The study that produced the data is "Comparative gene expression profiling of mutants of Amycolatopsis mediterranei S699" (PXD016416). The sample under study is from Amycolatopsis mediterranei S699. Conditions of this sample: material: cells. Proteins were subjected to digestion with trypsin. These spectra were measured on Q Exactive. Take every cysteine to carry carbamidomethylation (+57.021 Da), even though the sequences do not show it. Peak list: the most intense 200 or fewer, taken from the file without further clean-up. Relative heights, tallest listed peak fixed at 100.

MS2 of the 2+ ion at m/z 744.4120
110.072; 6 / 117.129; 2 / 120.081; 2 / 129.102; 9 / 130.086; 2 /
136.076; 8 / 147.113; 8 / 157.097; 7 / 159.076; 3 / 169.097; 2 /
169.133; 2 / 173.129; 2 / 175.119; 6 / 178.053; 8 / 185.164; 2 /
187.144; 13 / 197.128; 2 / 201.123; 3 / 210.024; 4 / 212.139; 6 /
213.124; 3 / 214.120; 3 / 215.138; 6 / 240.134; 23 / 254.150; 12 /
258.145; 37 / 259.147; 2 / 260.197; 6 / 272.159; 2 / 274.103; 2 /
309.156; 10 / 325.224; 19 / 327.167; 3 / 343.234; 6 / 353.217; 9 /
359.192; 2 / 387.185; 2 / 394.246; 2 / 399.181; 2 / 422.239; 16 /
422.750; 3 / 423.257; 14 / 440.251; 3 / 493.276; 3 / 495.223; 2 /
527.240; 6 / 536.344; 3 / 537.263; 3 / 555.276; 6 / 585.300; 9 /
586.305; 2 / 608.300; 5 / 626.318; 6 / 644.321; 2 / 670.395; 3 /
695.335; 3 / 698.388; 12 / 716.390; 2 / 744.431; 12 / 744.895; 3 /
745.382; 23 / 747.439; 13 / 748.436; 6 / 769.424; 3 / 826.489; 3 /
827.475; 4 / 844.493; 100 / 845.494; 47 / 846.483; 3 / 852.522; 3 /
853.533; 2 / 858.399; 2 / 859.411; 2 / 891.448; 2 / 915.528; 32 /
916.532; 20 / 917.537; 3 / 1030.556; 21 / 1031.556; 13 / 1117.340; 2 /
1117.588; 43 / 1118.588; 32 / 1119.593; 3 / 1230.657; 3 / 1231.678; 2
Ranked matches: {"VGTLSDAPPNIYLK": "almost certain, 99%"}
Formula: C68H110N16O21 | Theoretical neutral mass: 1486.8031 Da | Intensity explained: 77% | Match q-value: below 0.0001 | Source protein: ABC transporter substrate-binding protein (RAM_46495, A0A9R0P7P3) | Measured neutral mass: 1486.809 Da | Order taken from the database: V1-G2, P9-N10
Fragment matches: y1 = 147.113, y2 = 260.197, y3 = 423.257, y4 = 536.344, y6 = 747.439, y7 = 844.493, y7^2+ = 422.750, y8 = 915.528, y9 = 1030.556, y10 = 1117.588, b2 = 157.097, b3 = 258.145, b7 = 644.321, y1-NH3 = 130.086, b3-H2O = 240.134, b4-H2O = 353.217, b5-H2O = 440.251, b6-H2O = 555.276, b7-H2O = 626.318, a2 = 129.102, internal GT = 159.076, internal AP = 169.097, internal LS-CO = 173.129, internal TL-CO = 187.144, internal TL-H2O = 197.128, internal LS = 201.123, internal TL = 215.138, internal GTL-H2O = 254.150, internal GTL = 272.159, internal SDA = 274.103, internal PPN = 309.156, internal GTLS = 359.192, internal LSDA = 387.185, internal PPNI = 422.239, internal PPNIY = 585.300, internal PPNIYL = 698.388, Imm-Y = 136.076, b3 iso1 = 259.147, internal PPNIY iso1 = 586.305, y6 iso1 = 748.436, y7 iso1 = 845.494, y8 iso1 = 916.532, y8 iso2 = 917.537, y9 iso1 = 1031.556, y10 iso1 = 1118.588, y10 iso2 = 1119.593